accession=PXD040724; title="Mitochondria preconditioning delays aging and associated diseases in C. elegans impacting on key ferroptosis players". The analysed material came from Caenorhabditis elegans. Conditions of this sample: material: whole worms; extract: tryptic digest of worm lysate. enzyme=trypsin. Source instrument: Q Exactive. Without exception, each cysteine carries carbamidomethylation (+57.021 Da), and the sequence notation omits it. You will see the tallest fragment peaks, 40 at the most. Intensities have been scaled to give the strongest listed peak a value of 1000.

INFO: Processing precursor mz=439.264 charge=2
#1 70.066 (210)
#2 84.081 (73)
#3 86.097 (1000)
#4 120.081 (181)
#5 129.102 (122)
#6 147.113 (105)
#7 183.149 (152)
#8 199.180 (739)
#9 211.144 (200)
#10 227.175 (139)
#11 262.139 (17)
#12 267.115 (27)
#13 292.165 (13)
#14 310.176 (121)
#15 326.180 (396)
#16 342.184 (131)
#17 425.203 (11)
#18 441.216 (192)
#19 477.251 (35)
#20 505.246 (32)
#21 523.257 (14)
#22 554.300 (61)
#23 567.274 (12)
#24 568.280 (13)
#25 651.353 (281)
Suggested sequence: LIPIMYK
Confidence: 0.99
Calculated monoisotopic mass: 876.5143 Da
Explained intensity: 93%
From protein: Importin N-terminal domain-containing protein (imb-3, Q9N5V3)
Taxon: Caenorhabditis elegans
Neutral mass: 876.513 Da
Residues whose order the peaks leave open: none
Identified fragments:
70.066,imm P
84.081,imm K-NH3
86.097,imm L/I
129.102,y1-H2O
147.113,y1
183.149,int IP-CO
199.180,a2
211.144,int IP
227.175,b2
292.165,y2-H2O
310.176,y2
326.180,y5^2
342.184,int PIM
441.216,y3
505.246,int PIMY
554.300,y4
651.353,y5